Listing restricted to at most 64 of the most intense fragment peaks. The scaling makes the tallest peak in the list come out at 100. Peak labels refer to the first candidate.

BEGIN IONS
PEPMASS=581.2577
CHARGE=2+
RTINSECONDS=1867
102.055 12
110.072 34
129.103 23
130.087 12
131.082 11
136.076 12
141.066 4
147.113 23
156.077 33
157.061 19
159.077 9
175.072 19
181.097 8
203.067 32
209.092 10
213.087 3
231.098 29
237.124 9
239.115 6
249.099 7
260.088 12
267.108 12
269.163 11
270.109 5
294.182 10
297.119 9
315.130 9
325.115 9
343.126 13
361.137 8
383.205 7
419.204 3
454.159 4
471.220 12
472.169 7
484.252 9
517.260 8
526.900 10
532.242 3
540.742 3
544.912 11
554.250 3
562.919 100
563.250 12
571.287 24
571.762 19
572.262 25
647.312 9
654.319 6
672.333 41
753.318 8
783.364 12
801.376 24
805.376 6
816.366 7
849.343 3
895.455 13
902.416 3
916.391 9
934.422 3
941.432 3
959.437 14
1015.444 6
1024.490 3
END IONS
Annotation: 156.077 (y1 +H); 269.163 (y2 +L); 383.205 (y3 +N); 484.252 (y4 +T); 571.287 (y5 +S); 672.333 (y6 +T); 801.376 (y7 +E); 902.416 (y8 +T); 203.067 (b2 +SD); 260.088 (b3 +G); 361.137 (b4 +T); 654.319 (y6-H2O); 783.364 (y7-H2O); 941.432 (y9-H2O); 471.220 (y9-H2O^2); 343.126 (b4-H2O); 472.169 (b5-H2O); 175.072 (a2); 102.055 (immonium E); 110.072 (immonium H)
Rank 1: SDGTETSTNLH
Probability: 0.99
Also possible: none close
Modified residues: none
Theoretical neutral mass: 1160.4946 Da
Explained intensity: 38%
Bond coverage: 9 of 10
Organism: Homo sapiens
Neutral mass: 1160.501 Da

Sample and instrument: organism=Homo sapiens. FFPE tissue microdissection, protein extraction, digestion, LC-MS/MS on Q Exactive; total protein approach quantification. Conditions of this sample: material: colorectal tissue, microdissected cells (FFPE); clinical group: adenoma. Fragmentation: HCD.